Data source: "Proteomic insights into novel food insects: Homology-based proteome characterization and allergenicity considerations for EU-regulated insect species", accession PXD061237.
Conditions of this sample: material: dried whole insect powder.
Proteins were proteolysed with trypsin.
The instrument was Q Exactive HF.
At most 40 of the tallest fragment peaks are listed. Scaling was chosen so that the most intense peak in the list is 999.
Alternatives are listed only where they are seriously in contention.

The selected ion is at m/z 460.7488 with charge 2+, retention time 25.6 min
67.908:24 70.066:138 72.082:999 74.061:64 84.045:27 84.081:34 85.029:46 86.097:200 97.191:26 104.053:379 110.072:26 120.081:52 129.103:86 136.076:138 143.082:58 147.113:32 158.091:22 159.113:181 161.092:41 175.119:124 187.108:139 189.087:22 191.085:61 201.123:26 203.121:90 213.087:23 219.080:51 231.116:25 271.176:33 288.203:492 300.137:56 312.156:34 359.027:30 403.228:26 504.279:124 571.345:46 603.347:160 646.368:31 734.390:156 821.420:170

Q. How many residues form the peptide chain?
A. The peptide is 8 residues long.

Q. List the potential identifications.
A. VSMVTDLR
Match confidence: 99%

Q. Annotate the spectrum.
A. 72.082 V immonium | 288.203 y2 | 104.053 M immonium | 86.097 L/I immonium | 159.113 a2 | 821.420 y7 | 603.347 y5 | 734.390 y6 | 187.108 b2 | 504.279 y4 | 175.119 y1 | 203.121 int. MV-28 | 74.061 T immonium | 191.085 int. SM-28 | 300.137 b3-18 | 219.080 int. SM | 271.176 y2-17 | 201.123 int. VT | 403.228 y3 | 231.116 int. MV | 158.091 y1-17

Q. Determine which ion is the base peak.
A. m/z 72.082 corresponds to V immonium, i.e. the immonium ion of valine.

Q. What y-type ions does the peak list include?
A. y1, y2, y3, y4, y5, y6 and y7.

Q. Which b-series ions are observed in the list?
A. b2.

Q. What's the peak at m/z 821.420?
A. m/z 821.420 is due to y7, that is, the last 7 residues (SMVTDLR), charge 1+.